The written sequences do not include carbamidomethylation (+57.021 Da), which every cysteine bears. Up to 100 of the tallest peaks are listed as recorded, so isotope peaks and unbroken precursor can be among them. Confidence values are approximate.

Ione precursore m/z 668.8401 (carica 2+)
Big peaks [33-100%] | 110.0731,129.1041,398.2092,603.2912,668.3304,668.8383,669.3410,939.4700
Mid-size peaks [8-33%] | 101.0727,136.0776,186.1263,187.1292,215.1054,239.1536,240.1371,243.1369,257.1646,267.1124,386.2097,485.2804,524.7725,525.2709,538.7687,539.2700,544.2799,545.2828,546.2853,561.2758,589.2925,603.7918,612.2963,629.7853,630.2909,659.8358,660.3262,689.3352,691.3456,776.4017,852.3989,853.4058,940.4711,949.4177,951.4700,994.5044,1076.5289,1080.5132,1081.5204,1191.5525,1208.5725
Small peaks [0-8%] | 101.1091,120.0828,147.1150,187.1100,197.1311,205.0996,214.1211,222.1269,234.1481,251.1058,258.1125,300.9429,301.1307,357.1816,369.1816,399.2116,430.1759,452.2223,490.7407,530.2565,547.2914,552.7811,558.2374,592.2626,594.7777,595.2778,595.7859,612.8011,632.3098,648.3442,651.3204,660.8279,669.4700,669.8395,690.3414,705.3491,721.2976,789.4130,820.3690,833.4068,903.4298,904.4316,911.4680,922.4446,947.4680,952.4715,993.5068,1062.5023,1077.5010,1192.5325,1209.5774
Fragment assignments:
  398.2092 y3
  561.2758 y4
  632.3098 y5
  689.3352 y6
  852.3989 y7
  951.4700 y8
  1080.5132 y9
  1208.5725 y10
  257.1646 b2
  386.2097 b3
  485.2804 b4
  648.3442 b5
  776.4017 b7
  939.4700 b8
  1076.5289 b9
  538.7687 b9++
  603.2912 b10++
  243.1369 y2-H2O
  1062.5023 y9-H2O
  1191.5525 y10-NH3
  239.1536 b2-H2O
  240.1371 b2-NH3
  369.1816 b3-NH3
  922.4446 b8-NH3
  530.2565 b9-NH3++
  594.7777 b10-NH3++
  101.1091 a1
  659.8358 parent-H2O++
  660.3262 parent-NH3++
  668.8383 parent++
  258.1125 internal QE
  267.1124 internal HE
  357.1816 internal QEV
  430.1759 internal YHE
  101.0727 Q immonium
  110.0731 H immonium
  136.0776 Y immonium
  399.2116 y3 M+1
  539.2700 b9++ M+1
  595.2778 b10-NH3++ M+1
  603.7918 b10++ M+1
  660.8279 parent-NH3++ M+1
  669.3410 parent++ M+1
  669.8395 parent++ M+2
  690.3414 y6 M+1
  853.4058 y7 M+1
  940.4711 b8 M+1
  952.4715 y8 M+1
  1081.5204 y9 M+1
  1209.5774 y10 M+1
Interpretation: KQEVYGAYHEI
Chance of being right: 0.99
Other candidates: n/a
Molecular formula: C61H89N15O19; Calculated mass: 1335.6459 Da; Error: +14.8 ppm; Intensity explained: 61%; Backbone bonds with an ion: 10 of 10; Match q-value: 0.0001; Source protein: Ribosomal RNA small subunit methyltransferase I (rsmI, A0AAW9JRN8); Protein positions: 282-292; Order not shown by the fragments: none

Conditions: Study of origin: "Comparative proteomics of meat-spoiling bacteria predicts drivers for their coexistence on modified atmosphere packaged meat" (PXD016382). Sample details: material: bacterial cells; medium: meat simulation medium; time: exponential growth phase. Protein digestion was performed with trypsin. Note that the data were acquired on Q Exactive HF-X with HCD fragmentation.